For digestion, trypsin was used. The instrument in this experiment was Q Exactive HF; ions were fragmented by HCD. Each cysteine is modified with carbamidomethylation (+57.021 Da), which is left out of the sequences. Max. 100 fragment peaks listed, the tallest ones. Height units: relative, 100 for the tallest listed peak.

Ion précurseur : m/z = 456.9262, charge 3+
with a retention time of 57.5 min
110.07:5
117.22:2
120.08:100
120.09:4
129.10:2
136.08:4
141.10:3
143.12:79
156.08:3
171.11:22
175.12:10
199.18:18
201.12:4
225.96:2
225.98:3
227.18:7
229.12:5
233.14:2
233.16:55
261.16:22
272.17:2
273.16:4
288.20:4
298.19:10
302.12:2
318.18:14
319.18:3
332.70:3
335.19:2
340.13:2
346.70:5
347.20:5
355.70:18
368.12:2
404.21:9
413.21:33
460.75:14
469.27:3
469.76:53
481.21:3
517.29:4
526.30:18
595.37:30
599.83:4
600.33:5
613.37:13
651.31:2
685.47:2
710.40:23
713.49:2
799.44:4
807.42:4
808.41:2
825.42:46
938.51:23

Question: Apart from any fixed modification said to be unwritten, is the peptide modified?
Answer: Yes. Modification list: deamidation on N7.

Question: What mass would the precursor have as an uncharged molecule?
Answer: (m/z − 1.00728) × 3 = 1367.757 Da.

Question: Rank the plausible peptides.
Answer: GLFIIDN[Deamidated]HGILR
Match probability: 0.99

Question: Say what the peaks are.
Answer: immonium F 120.08; a2 143.12; internal LF-CO 233.16; y8²⁺ 469.76; y7 825.42; y7²⁺ 413.21; y5 595.37; y6 710.40; y8 938.51; internal LF 261.16; b2 171.11; y6²⁺ 355.70; y9²⁺ 526.30; internal II-CO 199.18; b3 318.18; y8-H2O²⁺ 460.75; y5²⁺ 298.19; y1 175.12; y7-H2O²⁺ 404.21; internal II 227.18; internal ID 229.12; y10²⁺ 13C 600.33; immonium H 110.07; y2 288.20; internal ID-CO 201.12; y9-H2O²⁺ 517.29; y10²⁺ 599.83; internal IDN[Deamidated]H 481.21; internal DN[Deamidated]H 368.12

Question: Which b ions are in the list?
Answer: b2 and b3.

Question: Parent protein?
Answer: thioredoxin-dependent peroxiredoxin (F2P81_000867, A0A6A4TVQ8), residues 164 to 175 (other genes whose proteins hold it: 2).

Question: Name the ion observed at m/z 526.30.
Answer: m/z 526.30 is labelled y9²⁺, which refers to the last 9 residues (IIDNHGILR), charge 2+.

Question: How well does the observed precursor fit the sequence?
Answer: Compared with the calculated m/z (456.9260), the error amounts to +0.5 ppm.